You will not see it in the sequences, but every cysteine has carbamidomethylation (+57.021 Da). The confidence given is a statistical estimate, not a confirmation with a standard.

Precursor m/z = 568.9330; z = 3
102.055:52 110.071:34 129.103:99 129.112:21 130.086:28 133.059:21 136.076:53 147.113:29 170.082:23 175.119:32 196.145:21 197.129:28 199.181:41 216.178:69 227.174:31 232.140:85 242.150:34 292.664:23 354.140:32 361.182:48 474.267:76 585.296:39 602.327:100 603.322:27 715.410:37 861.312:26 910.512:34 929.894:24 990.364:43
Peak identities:
175.119: y1 +R
232.140: y2 +G
361.182: y3 +E
474.267: y4 +I
602.327: y5 +Q
715.410: y6 +I
354.140: b3 +SEH
585.296: y5-NH3
292.664: y5-H2O 2+
242.150: int(IQ)
102.055: imm E
110.071: imm H
129.112: imm R
136.076: imm Y
Interpretation: SEHYTNEEIQIEGR
Match confidence: almost certain, 99%
Modified residues: none; Calculated mass: 1703.7751 Da; Bond coverage: 7 of 13; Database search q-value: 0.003; Source protein: inorganic diphosphatase (H312_00354, A0A059F5S9); Organism: Anncaliia algerae; Measured neutral mass: 1703.777 Da

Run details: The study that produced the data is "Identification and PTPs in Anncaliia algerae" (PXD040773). Organism(s): Anncaliia algerae. Experimental condition: material: purified polar tubes from germinated spores; extract: total extract: 2.5% SDS with 100 mM DTT. The digestion used trypsin. The instrument was Q Exactive HF, and the fragmentation method was HCD.